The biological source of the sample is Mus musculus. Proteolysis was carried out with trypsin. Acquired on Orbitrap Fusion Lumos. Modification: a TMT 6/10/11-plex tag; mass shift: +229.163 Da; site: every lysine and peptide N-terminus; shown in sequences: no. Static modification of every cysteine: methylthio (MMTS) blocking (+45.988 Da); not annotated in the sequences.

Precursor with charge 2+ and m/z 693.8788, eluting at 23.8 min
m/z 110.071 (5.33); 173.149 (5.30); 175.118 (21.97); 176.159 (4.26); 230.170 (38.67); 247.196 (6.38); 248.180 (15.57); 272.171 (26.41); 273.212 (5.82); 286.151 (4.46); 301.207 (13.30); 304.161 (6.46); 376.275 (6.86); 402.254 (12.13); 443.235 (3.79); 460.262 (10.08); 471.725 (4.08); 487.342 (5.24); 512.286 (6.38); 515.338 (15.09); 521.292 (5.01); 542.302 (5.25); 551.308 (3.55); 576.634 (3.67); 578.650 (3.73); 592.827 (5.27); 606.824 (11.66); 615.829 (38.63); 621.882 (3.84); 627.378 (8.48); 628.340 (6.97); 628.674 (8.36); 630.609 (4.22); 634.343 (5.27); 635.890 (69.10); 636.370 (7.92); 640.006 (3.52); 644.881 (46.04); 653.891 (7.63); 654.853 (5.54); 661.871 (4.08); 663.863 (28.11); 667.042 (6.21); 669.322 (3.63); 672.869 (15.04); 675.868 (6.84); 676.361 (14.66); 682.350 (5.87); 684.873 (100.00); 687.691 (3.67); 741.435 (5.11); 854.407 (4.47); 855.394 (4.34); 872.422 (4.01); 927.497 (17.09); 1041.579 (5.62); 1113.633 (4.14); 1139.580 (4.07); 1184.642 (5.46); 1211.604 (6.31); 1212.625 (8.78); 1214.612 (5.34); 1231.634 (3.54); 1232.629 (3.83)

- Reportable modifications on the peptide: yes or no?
  No, none.

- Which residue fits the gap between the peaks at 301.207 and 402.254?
  With a residue mass of 101.048, threonine (T) matches the gap of 101.047.

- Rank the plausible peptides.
  1. ATLPEADRER [0.99]

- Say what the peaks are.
  175.118 (y(1)); 230.170 (whole tag); 273.212 (a(1)); 286.151 (y(2)-H2O); 301.207 (b(1)); 304.161 (y(2)); 402.254 (b(2)); 443.235 (y(3)-NH3); 460.262 (y(3)); 487.342 (a(3)); 515.338 (b(3)); 542.302 (b(8)²⁺); 606.824 (b(9)²⁺); 684.873 (prec-H2O²⁺); 741.435 (b(5)); 854.407 (y(7)-H2O); 855.394 (y(7)-NH3); 872.422 (y(7)); 927.497 (b(7))